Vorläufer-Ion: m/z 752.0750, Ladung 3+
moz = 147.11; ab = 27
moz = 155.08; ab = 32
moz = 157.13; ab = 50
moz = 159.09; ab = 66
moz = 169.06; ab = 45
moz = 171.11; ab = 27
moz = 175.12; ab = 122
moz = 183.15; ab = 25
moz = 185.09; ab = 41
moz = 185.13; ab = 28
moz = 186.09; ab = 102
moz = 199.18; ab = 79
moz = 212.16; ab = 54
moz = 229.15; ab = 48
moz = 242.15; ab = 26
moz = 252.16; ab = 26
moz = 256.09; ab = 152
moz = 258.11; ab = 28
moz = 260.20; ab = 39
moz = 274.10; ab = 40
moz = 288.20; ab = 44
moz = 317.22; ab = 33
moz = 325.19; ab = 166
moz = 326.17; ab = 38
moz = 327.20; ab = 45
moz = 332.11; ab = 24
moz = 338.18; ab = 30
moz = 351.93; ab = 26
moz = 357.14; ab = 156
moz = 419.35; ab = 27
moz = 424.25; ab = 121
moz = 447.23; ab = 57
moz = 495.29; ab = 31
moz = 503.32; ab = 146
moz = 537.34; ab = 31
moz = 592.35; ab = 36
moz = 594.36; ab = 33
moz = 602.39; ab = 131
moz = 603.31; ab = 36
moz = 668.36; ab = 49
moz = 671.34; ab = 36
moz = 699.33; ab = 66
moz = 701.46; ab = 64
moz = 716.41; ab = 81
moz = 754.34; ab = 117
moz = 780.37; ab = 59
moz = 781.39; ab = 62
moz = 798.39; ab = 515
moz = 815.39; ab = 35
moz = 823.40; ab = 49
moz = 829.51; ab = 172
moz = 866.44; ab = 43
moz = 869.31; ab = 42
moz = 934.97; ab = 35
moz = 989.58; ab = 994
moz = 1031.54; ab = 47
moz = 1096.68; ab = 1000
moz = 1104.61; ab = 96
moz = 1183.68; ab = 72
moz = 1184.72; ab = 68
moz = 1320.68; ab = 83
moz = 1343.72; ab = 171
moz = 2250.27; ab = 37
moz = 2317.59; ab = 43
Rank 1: (cam)-DTTPLNVLC(cam)SPGIQVVSVGIK
Confidence in the match: 75%
Other contenders: something unlisted (confidence 25%)
Ions assigned:
moz = 147.11; ab = 27; ion = y1
moz = 155.08; ab = 32; ion = internal-PG
moz = 157.13; ab = 50; ion = unassigned
moz = 159.09; ab = 66; ion = unassigned
moz = 169.06; ab = 45; ion = unassigned
moz = 171.11; ab = 27; ion = internal-GI
moz = 175.12; ab = 122; ion = unassigned
moz = 183.15; ab = 25; ion = unassigned
moz = 185.09; ab = 41; ion = internal-SP
moz = 185.13; ab = 28; ion = unassigned
moz = 186.09; ab = 102; ion = unassigned
moz = 199.18; ab = 79; ion = unassigned
moz = 212.16; ab = 54; ion = unassigned
moz = 229.15; ab = 48; ion = unassigned
moz = 242.15; ab = 26; ion = internal-IQ
moz = 252.16; ab = 26; ion = y5++
moz = 256.09; ab = 152; ion = b2-H2O
moz = 258.11; ab = 28; ion = unassigned
moz = 260.20; ab = 39; ion = y2
moz = 274.10; ab = 40; ion = b2
moz = 288.20; ab = 44; ion = unassigned
moz = 317.22; ab = 33; ion = y3
moz = 325.19; ab = 166; ion = internal-PLN
moz = 326.17; ab = 38; ion = unassigned
moz = 327.20; ab = 45; ion = internal-LNV
moz = 332.11; ab = 24; ion = unassigned
moz = 338.18; ab = 30; ion = unassigned
moz = 351.93; ab = 26; ion = unassigned
moz = 357.14; ab = 156; ion = b3-H2O
moz = 419.35; ab = 27; ion = unassigned
moz = 424.25; ab = 121; ion = internal-PLNV
moz = 447.23; ab = 57; ion = unassigned
moz = 495.29; ab = 31; ion = internal-PGIQV
moz = 503.32; ab = 146; ion = y5
moz = 537.34; ab = 31; ion = internal-PLNVL
moz = 592.35; ab = 36; ion = y12++
moz = 594.36; ab = 33; ion = internal-PGIQVV
moz = 602.39; ab = 131; ion = y6
moz = 603.31; ab = 36; ion = unassigned
moz = 668.36; ab = 49; ion = unassigned
moz = 671.34; ab = 36; ion = a6
moz = 699.33; ab = 66; ion = b6
moz = 701.46; ab = 64; ion = y7
moz = 716.41; ab = 81; ion = unassigned
moz = 754.34; ab = 117; ion = unassigned
moz = 780.37; ab = 59; ion = b7-H2O
moz = 781.39; ab = 62; ion = unassigned
moz = 798.39; ab = 515; ion = b7
moz = 815.39; ab = 35; ion = unassigned
moz = 823.40; ab = 49; ion = unassigned
moz = 829.51; ab = 172; ion = y8
moz = 866.44; ab = 43; ion = unassigned
moz = 869.31; ab = 42; ion = unassigned
moz = 934.97; ab = 35; ion = unassigned
moz = 989.58; ab = 994; ion = unassigned
moz = 1031.54; ab = 47; ion = unassigned
moz = 1096.68; ab = 1000; ion = y11
moz = 1104.61; ab = 96; ion = unassigned
moz = 1183.68; ab = 72; ion = y12
moz = 1184.72; ab = 68; ion = unassigned
moz = 1320.68; ab = 83; ion = unassigned
moz = 1343.72; ab = 171; ion = y13
moz = 2250.27; ab = 37; ion = unassigned
moz = 2317.59; ab = 43; ion = unassigned

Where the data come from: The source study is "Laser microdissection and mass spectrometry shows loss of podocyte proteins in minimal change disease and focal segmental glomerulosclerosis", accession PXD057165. The sample derives from Homo sapiens. Conditions of this sample: material: kidney glomeruli (laser-microdissected, FFPE biopsy); clinical group: membranous nephropathy. Enzyme: trypsin. These spectra were measured on Q Exactive.